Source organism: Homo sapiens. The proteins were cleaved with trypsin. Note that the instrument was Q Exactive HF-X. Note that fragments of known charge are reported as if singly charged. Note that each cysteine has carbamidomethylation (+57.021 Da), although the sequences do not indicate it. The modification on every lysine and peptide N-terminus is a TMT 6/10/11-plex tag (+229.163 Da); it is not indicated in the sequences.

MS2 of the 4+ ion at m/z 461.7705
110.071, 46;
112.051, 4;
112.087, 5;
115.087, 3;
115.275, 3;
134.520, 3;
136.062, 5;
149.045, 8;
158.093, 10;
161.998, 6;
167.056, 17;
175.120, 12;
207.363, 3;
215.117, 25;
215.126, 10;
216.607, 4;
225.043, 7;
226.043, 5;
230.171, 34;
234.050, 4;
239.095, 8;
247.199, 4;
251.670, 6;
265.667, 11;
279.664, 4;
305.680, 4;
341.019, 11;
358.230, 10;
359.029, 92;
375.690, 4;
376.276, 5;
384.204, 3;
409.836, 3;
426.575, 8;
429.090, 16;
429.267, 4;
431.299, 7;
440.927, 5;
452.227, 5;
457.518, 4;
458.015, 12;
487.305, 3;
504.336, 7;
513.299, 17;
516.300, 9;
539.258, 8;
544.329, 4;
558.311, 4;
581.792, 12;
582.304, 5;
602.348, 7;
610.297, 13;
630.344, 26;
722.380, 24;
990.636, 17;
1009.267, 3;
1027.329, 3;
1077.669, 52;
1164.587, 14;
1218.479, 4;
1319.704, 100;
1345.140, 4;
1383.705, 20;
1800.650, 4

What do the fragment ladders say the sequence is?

Precursor m/z 461.7705, charge 4+, neutral mass 1843.053 Da.

y ions, from the C-terminus, starting at water plus a proton (19.018):
y1 376.276: +357.258 = K(+229.16)
y2 504.336: +128.060 = Q
y4 990.636: +486.300 = a gap, perhaps E + K(+229.16)
y5 1077.669: +87.033 = S
MH+ exceeds the last y ion by 766.39, corresponding to a stretch of undetermined residues

b series | from N-terminus | start H+ (1.007):
b1 358.230: +357.223 = Q with the terminal +229.16
b2 429.267: +71.037 = A
b3 516.300: +87.033 = S
b4 630.344: +114.044 = N

Given the precursor mass, the b ion at 630.344 and the y ion at 1077.669 break bonds that are 137.05 apart: H

So far the sequence reads QASNHS{486.300}QK, with masses in place of the unread parts.

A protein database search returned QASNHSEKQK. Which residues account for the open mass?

The gap of 486.300 is EK[+229.1629], calculated 486.300.
The whole peptide comes to 1843.052 Da, against 1843.053 measured.

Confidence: 99%
Marked peaks:
110.071: H immonium
230.171: intact tag
358.230: b1+
375.690: b5-NH3++
376.276: y1+
384.204: b5++
429.267: b2+
431.299: y3++
457.518: prec-NH3++++
487.305: y2-NH3+
504.336: y2+
516.300: b3+
602.348: a4+
630.344: b4+
990.636: y4+
1077.669: y5+